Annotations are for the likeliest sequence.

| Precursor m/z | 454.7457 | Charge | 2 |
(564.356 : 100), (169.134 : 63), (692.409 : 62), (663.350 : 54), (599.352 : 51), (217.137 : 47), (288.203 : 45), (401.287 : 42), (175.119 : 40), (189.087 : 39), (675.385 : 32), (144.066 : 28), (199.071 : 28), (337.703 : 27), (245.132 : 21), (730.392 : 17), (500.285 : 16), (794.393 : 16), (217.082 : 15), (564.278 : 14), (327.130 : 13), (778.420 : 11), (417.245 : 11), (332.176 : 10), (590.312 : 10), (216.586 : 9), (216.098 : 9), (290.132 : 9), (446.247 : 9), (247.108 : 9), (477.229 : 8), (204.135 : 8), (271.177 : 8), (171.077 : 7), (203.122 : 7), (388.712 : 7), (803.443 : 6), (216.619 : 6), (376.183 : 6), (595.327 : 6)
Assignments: 175.12: y1, 189.09: a2, 199.07: b2-H2O, 217.08: b2, 271.18: y2-NH3, 288.20: y2, 327.13: b3-H2O, 401.29: y3, 564.36: y4, 675.39: y5-NH3, 692.41: y5
Potential peptides:
  DTQYLLR (0.99)
Mods: none
Calculated monoisotopic mass: 907.4763 Da
Precursor mass error: +0.6 ppm
Backbone bonds with an ion: 5 of 6
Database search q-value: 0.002
Observed mass: 907.477 Da

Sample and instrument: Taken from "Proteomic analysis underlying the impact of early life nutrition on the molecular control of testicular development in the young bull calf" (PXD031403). Biological source: Bos taurus. Sample details: material: testes parenchyma. Enzymatic digestion was performed using trypsin. Run on Q Exactive, fragmented with HCD.